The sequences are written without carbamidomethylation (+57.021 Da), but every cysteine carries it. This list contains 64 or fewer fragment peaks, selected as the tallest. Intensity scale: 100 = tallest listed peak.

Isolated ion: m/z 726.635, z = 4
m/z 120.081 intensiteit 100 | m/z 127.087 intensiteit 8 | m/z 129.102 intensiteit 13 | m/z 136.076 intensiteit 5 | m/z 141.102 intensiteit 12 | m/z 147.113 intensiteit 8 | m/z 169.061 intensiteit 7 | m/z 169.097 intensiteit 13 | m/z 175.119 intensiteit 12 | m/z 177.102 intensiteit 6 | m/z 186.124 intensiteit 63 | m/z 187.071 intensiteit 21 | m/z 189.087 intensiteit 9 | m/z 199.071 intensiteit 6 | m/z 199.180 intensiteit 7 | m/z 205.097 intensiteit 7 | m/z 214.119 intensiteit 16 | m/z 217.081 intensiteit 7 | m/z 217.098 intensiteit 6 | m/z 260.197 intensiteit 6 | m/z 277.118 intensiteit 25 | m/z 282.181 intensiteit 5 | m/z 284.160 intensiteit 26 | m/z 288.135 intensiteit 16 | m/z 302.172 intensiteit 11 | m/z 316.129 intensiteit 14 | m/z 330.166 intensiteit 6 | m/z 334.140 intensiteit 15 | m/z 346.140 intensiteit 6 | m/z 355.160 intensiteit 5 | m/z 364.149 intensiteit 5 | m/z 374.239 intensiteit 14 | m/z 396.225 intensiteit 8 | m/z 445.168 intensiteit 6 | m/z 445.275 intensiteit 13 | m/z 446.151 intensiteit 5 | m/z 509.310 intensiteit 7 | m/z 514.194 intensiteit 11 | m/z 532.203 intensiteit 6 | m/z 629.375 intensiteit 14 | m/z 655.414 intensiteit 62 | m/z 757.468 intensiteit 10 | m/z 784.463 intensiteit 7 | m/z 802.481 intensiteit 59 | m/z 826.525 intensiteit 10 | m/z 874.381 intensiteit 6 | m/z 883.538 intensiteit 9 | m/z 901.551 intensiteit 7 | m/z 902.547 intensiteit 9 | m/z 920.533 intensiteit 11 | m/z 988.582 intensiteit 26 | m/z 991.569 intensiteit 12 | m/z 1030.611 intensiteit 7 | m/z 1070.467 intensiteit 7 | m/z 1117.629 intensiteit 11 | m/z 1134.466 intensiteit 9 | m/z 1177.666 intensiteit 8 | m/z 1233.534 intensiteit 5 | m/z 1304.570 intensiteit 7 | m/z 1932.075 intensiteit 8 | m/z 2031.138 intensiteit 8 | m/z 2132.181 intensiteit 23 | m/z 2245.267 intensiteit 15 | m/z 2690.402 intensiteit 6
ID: NVSDNELTVEERNLLSVAYKNVIGAR, 90%
PTMs: none; Elemental formula: C124H207N37O43; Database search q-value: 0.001
Peak identities: 136.076: immonium Y | 175.119: y1 | 186.124: a2 | 214.119: b2 | 330.166: int. TVE | 446.151: int. SDNE | 629.375: y6 | 757.468: y7 | 920.533: y8 | 991.569: y9 | 1177.666: y11 | 1932.075: y17 | 2031.138: y18 | 2132.181: y19 | 2245.267: y20 | 2690.402: y24

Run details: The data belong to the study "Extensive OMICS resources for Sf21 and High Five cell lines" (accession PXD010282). The study's record names Spodoptera frugiperda and Trichoplusia ni. Sample conditions: strain: Sf21; material: cells; extract: tryptic peptides, high pH reversed-phase prefractionated; method: MaxQuant Andromeda peak list, HCD FTMS. Peptides were generated by digestion with trypsin. Fragment m/z values are singly charged equivalents where a charge could be assigned, and as recorded otherwise.